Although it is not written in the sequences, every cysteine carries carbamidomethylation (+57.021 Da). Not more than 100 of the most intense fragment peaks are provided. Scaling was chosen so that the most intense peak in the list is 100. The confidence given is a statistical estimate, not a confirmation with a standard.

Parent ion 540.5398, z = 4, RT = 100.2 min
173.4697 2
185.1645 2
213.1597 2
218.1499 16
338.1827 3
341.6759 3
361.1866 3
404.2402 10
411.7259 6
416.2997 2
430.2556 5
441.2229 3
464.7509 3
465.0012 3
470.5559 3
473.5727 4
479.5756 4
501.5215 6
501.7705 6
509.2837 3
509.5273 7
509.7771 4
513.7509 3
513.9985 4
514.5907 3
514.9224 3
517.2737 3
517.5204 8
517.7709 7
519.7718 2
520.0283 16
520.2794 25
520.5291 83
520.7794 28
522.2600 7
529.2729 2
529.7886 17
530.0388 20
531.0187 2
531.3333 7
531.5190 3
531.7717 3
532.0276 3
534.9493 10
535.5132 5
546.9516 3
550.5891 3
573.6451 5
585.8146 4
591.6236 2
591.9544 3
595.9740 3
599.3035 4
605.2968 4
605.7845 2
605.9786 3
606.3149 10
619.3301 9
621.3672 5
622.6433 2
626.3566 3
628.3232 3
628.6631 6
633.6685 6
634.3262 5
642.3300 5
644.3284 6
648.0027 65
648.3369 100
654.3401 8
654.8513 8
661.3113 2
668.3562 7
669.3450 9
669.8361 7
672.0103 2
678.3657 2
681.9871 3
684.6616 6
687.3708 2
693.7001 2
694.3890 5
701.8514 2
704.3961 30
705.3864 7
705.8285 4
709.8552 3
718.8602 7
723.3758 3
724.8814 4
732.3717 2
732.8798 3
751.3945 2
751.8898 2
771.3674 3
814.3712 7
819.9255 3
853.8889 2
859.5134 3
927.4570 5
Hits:
#1 [Carbamyl]-LFHVRPVTQTDVYRADAK (65%)
Marked peaks: y(2) = 218.15; y(6) = 723.38; y(7) 2+ = 411.73; y(9) 2+ = 519.77; y(11) 2+ = 634.33; y(13) 2+ = 732.37; y(15) 3+ = 573.65; y(16) 3+ = 619.33; y(16) 4+ = 464.75; y(17) 3+ = 668.36; b(3) = 441.22; b(11) 2+ = 669.35; b(16) 3+ = 648.00; y(16) 4+ 13C = 465.00; b(16) 3+ 13C = 648.34; y(13) 2+ 13C = 732.88

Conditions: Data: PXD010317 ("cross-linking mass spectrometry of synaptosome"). Taxon: Mus musculus. Recorded for this sample: run type: fraction series; strain: C57BL/6; material: hippocampus; extract: synaptosome fraction; treatment: DSSO cross-linking; fraction: SCX fraction 19. Proteins were digested with trypsin. Peptides were fragmented with CID and the spectra were recorded on LTQ Orbitrap Elite.